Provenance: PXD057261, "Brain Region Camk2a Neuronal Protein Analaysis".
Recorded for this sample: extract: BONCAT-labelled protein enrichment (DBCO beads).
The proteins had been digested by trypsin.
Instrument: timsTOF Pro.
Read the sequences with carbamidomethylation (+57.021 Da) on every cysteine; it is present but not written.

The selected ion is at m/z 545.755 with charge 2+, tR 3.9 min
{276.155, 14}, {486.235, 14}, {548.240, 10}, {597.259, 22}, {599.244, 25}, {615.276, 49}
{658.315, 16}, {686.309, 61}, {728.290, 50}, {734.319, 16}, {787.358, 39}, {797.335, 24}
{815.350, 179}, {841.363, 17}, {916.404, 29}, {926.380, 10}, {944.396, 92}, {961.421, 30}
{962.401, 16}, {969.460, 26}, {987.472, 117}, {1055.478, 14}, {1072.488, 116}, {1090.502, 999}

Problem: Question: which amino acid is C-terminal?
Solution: Lysine, K.

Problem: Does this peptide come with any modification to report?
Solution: None to report.

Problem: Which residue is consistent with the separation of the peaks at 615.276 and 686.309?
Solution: Gap 71.033: alanine (A), residue mass 71.037.

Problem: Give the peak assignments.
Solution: y2 = 276.155; y6 = 734.319; b4 = 486.235; b5 = 615.276; b6 = 686.309; b7 = 815.350; b8 = 944.396; b5-18 = 597.259; b7-18 = 797.335; b8-18 = 926.380; a6 = 658.315; a7 = 787.358; a8 = 916.404; prec = 1090.502

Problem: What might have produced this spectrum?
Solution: EAREEAEEK
Match confidence: 99%